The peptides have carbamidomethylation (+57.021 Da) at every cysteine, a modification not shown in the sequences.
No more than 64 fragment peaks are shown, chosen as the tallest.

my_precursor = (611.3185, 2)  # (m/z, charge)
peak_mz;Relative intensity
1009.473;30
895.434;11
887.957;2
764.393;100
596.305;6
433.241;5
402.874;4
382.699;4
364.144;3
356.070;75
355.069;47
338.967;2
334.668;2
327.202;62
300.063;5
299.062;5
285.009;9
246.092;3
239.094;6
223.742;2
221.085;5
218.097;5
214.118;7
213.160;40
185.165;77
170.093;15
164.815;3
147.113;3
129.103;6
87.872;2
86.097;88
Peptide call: IVNMPAYQSAK - 99%
PTMs: none | Monoisotopic mass: 1220.6223 Da | Error: +0.1 ppm | Explained intensity: 70% | Bond coverage: 6 of 10 | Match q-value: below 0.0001 | Protein's organism: Nitrososphaera viennensis | Measured neutral mass: 1220.622 Da
Labelled peaks:
147.11  y1
433.24  y4
596.31  y5
764.39  y7
382.70  y7++
895.43  y8
1009.47  y9
213.16  b2
327.20  b3
129.10  y1-H2O
185.17  a2
214.12  VN internal
218.10  NM-CO internal
246.09  NM internal
86.10  Imm-L/I

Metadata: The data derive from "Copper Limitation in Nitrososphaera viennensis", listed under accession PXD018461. The sample derives from Nitrososphaera viennensis EN76. Experimental condition: strain: EN76; material: cells; treatment: copper limitation (TETA chelator); time: 13 days; extract: TRIzol protein extract. Digestion protease: trypsin. Acquisition instrument: Q Exactive Plus. Where isotope peaks gave a fragment's charge, it was converted to its singly charged m/z.